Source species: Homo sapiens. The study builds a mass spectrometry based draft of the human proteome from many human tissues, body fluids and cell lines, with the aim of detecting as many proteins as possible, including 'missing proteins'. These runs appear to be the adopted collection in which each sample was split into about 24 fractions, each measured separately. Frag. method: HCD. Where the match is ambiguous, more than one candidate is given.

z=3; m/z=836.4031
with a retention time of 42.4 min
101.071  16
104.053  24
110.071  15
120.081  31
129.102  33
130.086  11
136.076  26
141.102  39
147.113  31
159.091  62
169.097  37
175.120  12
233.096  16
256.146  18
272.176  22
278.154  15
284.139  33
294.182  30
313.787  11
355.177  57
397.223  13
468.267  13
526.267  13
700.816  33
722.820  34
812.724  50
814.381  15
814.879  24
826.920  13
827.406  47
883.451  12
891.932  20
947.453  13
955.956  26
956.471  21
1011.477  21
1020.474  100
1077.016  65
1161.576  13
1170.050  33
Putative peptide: APWIEQEGPEYWDRNTQIFK - highly likely, 90%
PTMs: none | Molecular formula: C116H163N29O34 | Error: -1.7 ppm | Explained intensity: 75% | Bonds covered: 9 of 19 | Observed mass: 2506.187 Da | Residues whose order the peaks leave open: G8-I18
Peak identities: y1 +K = 147.113; y2 +F = 294.182; y13^2 = 827.406; y14^2 +E = 891.932; y15^2 +Q = 955.956; y16^2 +E = 1020.474; y17^2 +I = 1077.016; y18^2 +W = 1170.050; y19^3 +P = 812.724; b2 +AP = 169.097; b3 +W = 355.177; b4 +I = 468.267; y1-H2O = 129.102; y1-NH3 = 130.086; y15-NH3^2 = 947.453; y16-H2O^2 = 1011.477; a2 = 141.102; internal PW-CO = 256.146; internal PW = 284.139; internal PWI = 397.223; internal PWIE = 526.267; Imm-Q = 101.071; Imm-F = 120.081; Imm-Y = 136.076; Imm-W = 159.091